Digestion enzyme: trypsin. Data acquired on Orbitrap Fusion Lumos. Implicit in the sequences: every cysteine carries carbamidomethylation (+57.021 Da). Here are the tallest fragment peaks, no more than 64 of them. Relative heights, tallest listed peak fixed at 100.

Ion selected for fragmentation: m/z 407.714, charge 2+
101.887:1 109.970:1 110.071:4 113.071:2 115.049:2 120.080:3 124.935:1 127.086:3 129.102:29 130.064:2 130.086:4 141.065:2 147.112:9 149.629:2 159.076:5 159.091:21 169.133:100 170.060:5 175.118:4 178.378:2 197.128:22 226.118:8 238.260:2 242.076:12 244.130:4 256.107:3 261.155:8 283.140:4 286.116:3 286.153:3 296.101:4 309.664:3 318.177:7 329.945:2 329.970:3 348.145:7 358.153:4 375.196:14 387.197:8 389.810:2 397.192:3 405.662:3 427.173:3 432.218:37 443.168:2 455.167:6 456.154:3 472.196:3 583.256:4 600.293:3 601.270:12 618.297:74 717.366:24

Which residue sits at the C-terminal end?
K (lysine).

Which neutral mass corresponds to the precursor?
Applying (m/z − 1.00728) × 2 yields 813.413 Da.

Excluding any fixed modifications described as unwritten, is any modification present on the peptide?
No, none to report.

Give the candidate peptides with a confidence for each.
PVWGGGNK
Conf.: secure
Close rivals: n/a

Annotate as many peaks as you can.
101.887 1 ?
109.970 1 ?
110.071 4 ?
113.071 2 ?
115.049 2 internal-GG
120.080 3 ?
124.935 1 ?
127.086 3 ?
129.102 29 y1-H2O
130.064 2 ?
130.086 4 y1-NH3
141.065 2 ?
147.112 9 y1
149.629 2 ?
159.076 5 ?
159.091 21 imm. W
169.133 100 a2
170.060 5 ?
175.118 4 ?
178.378 2 ?
197.128 22 b2
226.118 8 ?
238.260 2 ?
242.076 12 ?
244.130 4 y2-NH3
256.107 3 ?
261.155 8 y2
283.140 4 ?
286.116 3 internal-GGGN
286.153 3 internal-VW
296.101 4 ?
309.664 3 ?
318.177 7 y3
329.945 2 ?
329.970 3 ?
348.145 7 ?
358.153 4 ?
375.196 14 y4
387.197 8 ?
389.810 2 ?
397.192 3 ?
405.662 3 ?
427.173 3 ?
432.218 37 y5
443.168 2 ?
455.167 6 ?
456.154 3 ?
472.196 3 ?
583.256 4 ?
600.293 3 ?
601.270 12 y6-NH3
618.297 74 y6
717.366 24 y7

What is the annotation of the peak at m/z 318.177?
m/z 318.177, ion y3, the last 3 residues (GNK), charge 1+.

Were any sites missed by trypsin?
Count: 0.

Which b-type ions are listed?
b2.

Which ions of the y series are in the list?
y1, y2, y3, y4, y5, y6 and y7.